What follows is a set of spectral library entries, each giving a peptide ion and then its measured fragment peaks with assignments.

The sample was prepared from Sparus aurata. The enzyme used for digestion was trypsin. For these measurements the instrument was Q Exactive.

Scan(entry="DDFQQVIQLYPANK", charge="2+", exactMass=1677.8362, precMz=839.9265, Mz=[120.080,126.054,129.065,129.102,130.085,133.042,136.075,141.101,143.117,147.112,155.080,157.096,159.075,159.090,169.096,169.133,171.111,173.091,173.127,175.118,183.111,183.148,185.091,185.127,185.164,187.143,197.127,199.070,200.138,201.085,201.122,212.101,213.085,213.158,215.137,216.096,217.135,225.122,226.117,227.101,228.133,229.117,231.059,235.106,239.112,240.096,240.132,242.148,243.132,244.091,244.127,244.164,245.075,245.130,251.101,257.122,258.107,258.143,261.123,261.154,276.133,276.153,282.893,283.138,284.122,301.149,325.185,332.191,341.216,343.159,355.232,378.127,387.163,395.154,402.112,412.215,429.243,460.238,506.187,544.777,592.305,594.268,634.243,705.389,733.310,737.363,772.822,775.446,785.808,815.392,833.446,917.440,946.527,1010.562,1018.529,1030.950,1045.600,1173.658,1218.642,1434.722], RelativeIntensity=[82.4,6.2,6.8,44.8,17.4,5.4,28.0,5.8,5.4,31.1,8.0,5.8,6.1,8.6,10.7,17.9,5.9,7.1,14.3,16.8,6.8,8.9,11.3,7.6,10.8,7.0,10.7,5.0,7.3,6.4,13.6,13.7,8.2,6.5,14.3,7.2,12.1,8.7,22.5,8.4,11.5,10.1,6.5,5.9,7.2,12.1,5.2,8.6,7.3,6.1,6.8,8.1,5.9,9.4,5.6,10.6,6.4,5.6,5.0,17.0,17.3,6.2,6.1,11.6,7.3,5.5,5.4,5.3,9.0,5.2,5.7,9.2,5.1,5.4,5.6,5.5,100.0,6.8,10.5,6.5,27.6,6.3,12.8,9.2,14.1,7.2,7.1,7.3,5.7,5.1,10.4,13.0,21.1,5.4,16.4,9.1,12.1,8.8,6.9,6.8], assignment=["Imm-F","","","y1-18","y1-17","","Imm-Y","","","y1","","","","","","","","","","","","","","","","","","","","","","","","","","","","","","","","","b2","","","","","","","","y2-17","","","","","","","","","y2","","","","internal-PAN","","","","y3","internal-QVI","","internal-IQL","b3","","","","y4-17","y4","","b4","","y5","","b5","y6","b6","","","","","","y7","","y8","","","","y9","y10","",""])
P(correct): 99%

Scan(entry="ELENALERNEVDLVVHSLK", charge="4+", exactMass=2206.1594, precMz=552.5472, Mz=[157.060,157.096,157.133,158.091,159.091,171.112,173.127,175.118,181.059,183.112,183.148,185.091,185.127,185.164,186.086,187.085,197.127,199.179,201.122,203.101,213.086,213.158,215.138,216.096,221.127,225.097,225.122,226.081,229.117,233.127,233.163,243.133,244.091,244.164,249.122,270.122,273.158,284.138,288.132,288.201,294.145,297.118,298.117,318.180,332.162,347.226,354.163,365.180,394.206,395.724,398.255,400.192,458.251,466.276,467.741,481.202,484.285,504.275,513.276,529.235,530.328,539.243,583.353,607.825,622.297,628.301,642.315,656.810,664.365,681.354,682.358,682.421,690.352,693.388,713.350,728.886,729.348,738.866,741.388,743.326,769.416,770.866,771.368,771.870,779.412,787.404,790.441,795.504,825.958,826.459,842.432,856.411,861.478,910.531,912.413,927.445,934.472,938.435,957.457,991.493], RelativeIntensity=[7.7,4.7,9.6,8.8,13.8,16.9,6.3,18.7,5.0,20.9,5.7,9.0,7.9,9.7,5.5,4.9,52.4,5.8,41.2,4.8,7.5,5.9,35.6,5.2,14.6,7.2,15.6,9.3,34.3,5.1,4.6,9.2,11.6,6.1,7.9,5.0,5.0,9.6,9.1,22.6,6.7,5.4,6.0,5.1,5.1,13.7,4.9,5.3,83.4,24.0,5.2,5.1,15.8,4.6,16.2,6.6,19.2,23.0,5.6,5.9,7.8,7.9,29.4,14.3,5.9,5.1,6.4,12.8,17.6,4.7,4.7,18.2,29.8,10.1,14.8,21.4,6.5,4.8,6.2,7.5,10.0,6.1,10.0,15.8,5.4,100.0,38.0,8.2,5.9,9.0,13.3,9.6,6.9,18.9,6.7,7.8,7.6,5.6,11.5,26.8], assignment=["","","","","","","","","","","","","","","","","","","","","","","a2","","","","b2-18","","","","","b2","","","","","","","","","","","","","","y3","b3-18","","","","y7^2+","","","y4-18","","","y4","","y13^3+","","","b5-18","y5","","","","","","","","","y6","","","","","","","","","y13^2+","","","","","","","y7","y14^2+","y14^2+ isotope","","","y15^2+","y8","","","","","",""])
P(correct): 99%

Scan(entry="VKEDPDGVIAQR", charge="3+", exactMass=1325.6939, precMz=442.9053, Mz=[101.071,102.055,110.071,112.086,115.086,116.070,120.080,129.102,130.085,136.075,141.101,147.112,157.096,157.132,158.091,159.112,169.096,173.054,175.118,181.060,183.075,183.148,185.055,185.091,185.127,185.164,187.609,197.091,197.127,200.102,203.065,209.054,213.085,213.158,226.117,228.169,240.132,244.151,258.143,260.195,268.127,268.139,269.122,270.107,286.149,303.175,313.185,323.169,331.195,339.175,340.159,341.177,351.164,357.186,357.211,369.174,371.171,371.207,373.169,374.212,382.193,389.236,397.703,401.164,406.708,426.196,438.735,470.269,472.237,484.200,487.295,496.164,497.269,513.272,514.174,526.284,545.300,555.285,567.237,585.247,585.356,595.230,613.242,616.337,626.358,642.268,643.384,644.284,670.263,684.314,686.404,695.332,723.325,739.442,741.336,758.409,769.328,812.410,822.393,840.403], RelativeIntensity=[4.1,5.3,5.1,2.7,2.1,2.7,2.8,36.4,4.7,5.6,1.9,9.1,1.9,5.9,3.6,1.6,1.8,2.4,26.5,2.9,3.4,1.7,2.8,1.8,4.7,4.5,1.6,3.4,1.7,8.4,1.8,1.8,6.2,1.9,1.9,5.0,2.0,10.0,1.8,1.6,2.2,2.4,7.5,7.3,8.9,19.1,2.7,9.4,3.7,3.2,2.7,3.0,2.2,6.2,2.7,4.1,2.8,2.0,5.8,89.9,1.8,1.7,7.6,3.5,2.2,3.0,2.1,3.7,13.9,1.8,100.0,1.9,1.7,2.1,2.4,4.1,2.2,1.6,2.6,4.1,5.5,1.8,3.6,2.0,3.9,6.4,11.2,1.7,4.6,2.7,1.6,5.3,3.6,2.6,27.8,2.4,2.1,1.8,5.4,12.5], assignment=["Imm-Q","Imm-E","","Imm-R-17","","","","internal-GV-28","","","","","internal-GV","internal-IA-28","y1-17","","","internal-DG","y1","","","","","internal-DP-28","internal-IA","internal-VI-28","y3^2+","","","internal-AQ","","","internal-DP","internal-VI","","b2","internal-KE-18","y4^2+","internal-KE","","","","","internal-PDG","y2-17","y2","internal-IAQ","","","","","","","y3-17","b3","internal-PDGV","b7^2+","","internal-KED","y3","","","","","","","","y4-17","b4","","y4","","","","","","","","","","","","","","y6-17","","y6","","","b6","","","b7-18","","b7","y7","","a8","b8-18","b8"])
P(correct): 95%

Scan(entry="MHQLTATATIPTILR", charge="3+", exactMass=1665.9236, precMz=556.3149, Mz=[116.070,120.080,129.065,129.102,130.086,131.081,136.075,143.117,145.096,147.112,155.081,157.096,157.132,158.091,159.091,169.096,169.132,171.075,171.112,173.091,173.127,175.118,181.060,181.096,183.148,185.091,185.164,186.122,187.070,187.143,189.086,197.127,199.070,199.107,199.179,200.138,201.122,207.111,211.143,213.085,215.138,216.097,217.081,227.174,228.133,229.117,235.107,249.122,256.128,258.143,260.195,269.105,272.170,282.893,288.201,294.179,300.196,312.190,327.165,373.205,383.187,392.192,397.163,401.285,418.706,460.225,469.231,472.267,490.261,502.332,510.246,511.775,528.286,581.374,582.356,593.284,599.384,600.313,611.292,660.326,664.320,682.331,685.396,712.467,713.391,724.867,734.328,743.400,765.366,767.391,773.411,783.377,813.513,836.400,846.472,854.415,884.552,886.496,937.450,955.457], RelativeIntensity=[2.9,27.7,3.1,22.8,8.1,3.1,21.0,4.5,3.5,13.9,7.1,3.5,3.6,3.0,4.6,3.7,4.2,2.5,5.4,3.1,3.4,19.5,2.9,4.4,3.0,3.4,3.0,2.3,2.3,5.6,3.8,4.6,2.2,6.0,7.5,3.3,6.5,4.6,2.5,3.6,4.9,4.3,2.3,7.7,2.3,3.0,2.3,2.3,5.6,3.0,3.7,12.2,2.4,2.3,4.4,4.4,19.6,3.4,2.6,4.6,3.7,3.4,10.0,6.2,3.6,2.7,2.8,5.1,3.1,10.8,6.2,3.6,2.5,4.5,4.1,4.9,100.0,4.4,4.5,4.5,7.0,8.7,2.2,4.9,3.9,7.6,4.0,4.3,7.4,2.7,2.3,7.6,6.5,4.7,2.2,4.7,2.9,3.9,14.6,4.9], assignment=["","","","","","","","","internal-TA-28","","internal-TA-18","","","y1-17","","","","","internal-PT-28","internal-TA","","y1","","internal-PT-18","internal-IP-28","","","","","internal-LT-28","","internal-LT-18","","internal-PT","internal-IL-28","","","","internal-IP","","internal-LT","","","internal-IL","","","","","","","","b2","","","y2","internal-TIP-18","y5^2+","internal-TIP","","","b7-18^2+","b7^2+","b3","y3","b8-18^2+","","b9-18^2+","","","y4","b4","","","y5-18","y5-17","b5-18","y5","","b5","","b6-18","b6","","y6","","","","","b7-18","","","b7","y7","b8-18","","b8","y8","","b9-18","b9"])
P(correct): 99%